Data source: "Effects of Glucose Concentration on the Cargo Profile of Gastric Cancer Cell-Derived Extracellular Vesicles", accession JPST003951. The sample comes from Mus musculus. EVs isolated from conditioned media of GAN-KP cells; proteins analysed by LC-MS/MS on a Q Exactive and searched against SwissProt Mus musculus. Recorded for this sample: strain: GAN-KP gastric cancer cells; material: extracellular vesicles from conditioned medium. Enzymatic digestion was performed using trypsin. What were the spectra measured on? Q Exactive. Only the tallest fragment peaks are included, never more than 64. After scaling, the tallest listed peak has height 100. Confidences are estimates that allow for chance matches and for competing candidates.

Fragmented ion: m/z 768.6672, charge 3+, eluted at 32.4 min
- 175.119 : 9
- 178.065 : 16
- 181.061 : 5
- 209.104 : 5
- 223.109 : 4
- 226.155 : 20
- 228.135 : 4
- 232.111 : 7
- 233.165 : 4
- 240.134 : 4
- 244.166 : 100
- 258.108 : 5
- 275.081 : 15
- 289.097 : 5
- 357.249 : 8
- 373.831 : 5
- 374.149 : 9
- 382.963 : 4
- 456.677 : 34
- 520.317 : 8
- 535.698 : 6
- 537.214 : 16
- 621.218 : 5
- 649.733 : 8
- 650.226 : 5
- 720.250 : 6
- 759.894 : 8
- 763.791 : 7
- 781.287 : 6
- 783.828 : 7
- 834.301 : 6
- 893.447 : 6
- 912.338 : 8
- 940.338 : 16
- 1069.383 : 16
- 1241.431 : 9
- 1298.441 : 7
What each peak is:
y2 +PK: 244.17
y3 +I: 357.25
y4 +Y: 520.32
y7 +NC[Carbamidomethyl]V: 893.45
b2 +C[Carbamidomethyl]Q: 289.10
b5 +C[Carbamidomethyl]RD: 720.25
b7 +GY: 940.34
b8 +E: 1069.38
b10 +GD: 1241.43
b10++: 621.22
b11 +G: 1298.44
b11++: 649.73
y2-H2O: 226.16
b14-H2O++: 834.30
a7: 912.34
internal LN: 228.14
internal NC[Carbamidomethyl]: 275.08
internal NC[Carbamidomethyl]V: 374.15
internal NC[Carbamidomethyl]VY: 537.21
Top candidate: C[Carbamidomethyl]QC[Carbamidomethyl]RDGYEGDGLNC[Carbamidomethyl]VYIPK
Estimated probability: 99%
Modifications: carbamidomethylation on C1, carbamidomethylation on C3 and carbamidomethylation on C14; Chemical formula: C95H146N28O33S3; Monoisotopic mass: 2302.9769 Da; Intensity explained: 66%; Backbone bonds with an ion: 10 of 18; Source protein: Nephronectin (Npnt, Q91V88); Residues: 240-258; Taxon: Mus musculus; Residues the ladder does not order: C1-Q2, C3-D5, G6-Y7, G9-D10, N13-V15, P18-K19